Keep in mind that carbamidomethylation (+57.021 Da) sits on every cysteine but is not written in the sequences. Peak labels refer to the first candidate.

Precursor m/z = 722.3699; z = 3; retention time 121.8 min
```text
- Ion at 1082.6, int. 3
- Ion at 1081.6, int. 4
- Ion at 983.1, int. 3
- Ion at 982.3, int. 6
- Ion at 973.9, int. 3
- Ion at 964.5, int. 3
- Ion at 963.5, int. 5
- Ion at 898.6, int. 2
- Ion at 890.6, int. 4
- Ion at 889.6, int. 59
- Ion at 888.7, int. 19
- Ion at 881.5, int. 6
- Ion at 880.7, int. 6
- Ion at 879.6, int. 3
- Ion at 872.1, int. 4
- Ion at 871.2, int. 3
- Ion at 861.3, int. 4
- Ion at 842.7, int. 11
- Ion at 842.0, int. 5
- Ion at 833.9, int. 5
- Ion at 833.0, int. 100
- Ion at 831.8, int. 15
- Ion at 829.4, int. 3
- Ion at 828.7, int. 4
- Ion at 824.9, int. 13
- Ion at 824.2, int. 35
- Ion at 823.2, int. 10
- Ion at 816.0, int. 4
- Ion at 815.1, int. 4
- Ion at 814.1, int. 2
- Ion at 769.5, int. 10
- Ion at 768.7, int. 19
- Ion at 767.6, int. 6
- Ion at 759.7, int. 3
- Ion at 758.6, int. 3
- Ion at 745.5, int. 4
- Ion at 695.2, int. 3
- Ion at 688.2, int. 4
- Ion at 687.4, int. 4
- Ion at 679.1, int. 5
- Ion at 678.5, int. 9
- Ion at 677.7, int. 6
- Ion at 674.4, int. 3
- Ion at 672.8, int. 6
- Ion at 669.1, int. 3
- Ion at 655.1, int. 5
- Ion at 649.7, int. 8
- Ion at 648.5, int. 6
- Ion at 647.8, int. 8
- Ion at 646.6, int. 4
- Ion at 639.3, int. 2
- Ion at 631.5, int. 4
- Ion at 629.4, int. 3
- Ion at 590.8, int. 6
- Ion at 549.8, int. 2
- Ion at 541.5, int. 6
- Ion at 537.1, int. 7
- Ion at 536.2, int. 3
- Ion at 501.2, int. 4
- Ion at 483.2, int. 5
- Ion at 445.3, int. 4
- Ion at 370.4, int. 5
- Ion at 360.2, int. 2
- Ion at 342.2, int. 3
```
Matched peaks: 445.3 -> y3+ | 501.2 -> b5+ | 590.8 -> y9++ | 629.4 -> b6+ | 631.5 -> y4+ | 647.8 -> y10++ | 649.7 -> y15-H2O+++ or y15-NH3+++ | 678.5 -> y16-H2O+++ | 745.5 -> y5+ | 768.7 -> y12++ | 824.2 -> y13-H2O++ | 833.0 -> y13++ | 889.6 -> y14++ | 1081.6 -> y8+ | 1082.6 -> y8+ iso1
Candidate sequences:
1) GGSWIQEINVAEK[Label:13C(6)15N(2)]NWYPR[Label:13C(6)15N(4)] (prob. 99%)
Molecular formula: C86[13C]12H143N21[15N]6O28; Monoisotopic mass: 2164.0821 Da; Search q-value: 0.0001; Protein match: DNA-dependent protein kinase catalytic subunit (PRKDC, P78527); Location: 4024-4041; Taxon: Homo sapiens; Neutral mass: 2164.088 Da; Residues whose order the peaks leave open: G1-W4, E7-I8, A11-K13, Y16-R18

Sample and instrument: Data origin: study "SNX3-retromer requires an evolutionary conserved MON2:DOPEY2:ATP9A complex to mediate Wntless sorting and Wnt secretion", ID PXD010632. The sample derives from Homo sapiens. The sample: strain: RPE-1; material: cell lysate; extract: GFP nanotrap immunoprecipitation; silac channels: GFP (light), GFP-SNX3 (medium), GFP-SNX12 (heavy). Proteolytic enzyme: trypsin. Recorded with CID fragmentation (instrument: LTQ Orbitrap Velos). Fragments were measured at unit resolution, so match them within 0.5 m/z.